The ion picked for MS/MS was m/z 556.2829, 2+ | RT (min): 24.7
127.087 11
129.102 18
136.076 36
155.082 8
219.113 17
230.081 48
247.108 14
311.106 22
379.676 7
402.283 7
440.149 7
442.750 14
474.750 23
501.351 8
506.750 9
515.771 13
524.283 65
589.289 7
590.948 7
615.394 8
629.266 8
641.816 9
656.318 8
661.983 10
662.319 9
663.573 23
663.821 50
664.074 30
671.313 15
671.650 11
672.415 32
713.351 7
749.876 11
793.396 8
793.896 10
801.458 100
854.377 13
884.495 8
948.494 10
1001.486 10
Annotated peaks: 402.283 [y3]; 501.351 [y4]; 615.394 [y5]; 672.415 [y6]; 801.458 [y7]; 948.494 [y8]; 474.750 [y8²⁺]; 311.106 [b2]; 440.149 [b3]; 884.495 [y8-CH4SO]; 442.750 [y8-CH4SO²⁺]; 247.108 [b2-CH4SO]; 524.283 [p-CH4SO²⁺]; 136.076 [imm Y]
Assignment: YM(ox)EGNVRKV
Reliability: secure, 99%
Formula: C47H78N14O15S
Theoretical neutral mass: 1110.5492 Da
Error: +1.9 ppm
Share of listed intensity explained: 48%
Source protein: Aminopeptidase N (ANPEP, P15144)
Protein's organism: Homo sapiens
Measured neutral mass: 1110.551 Da

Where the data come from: In terms of species, the sample is from Homo sapiens. Experimental condition: extract: HLA-I bound peptides (immunoprecipitation). No protease was added before measurement. Spectra from Orbitrap Fusion Lumos, fragmentation method HCD.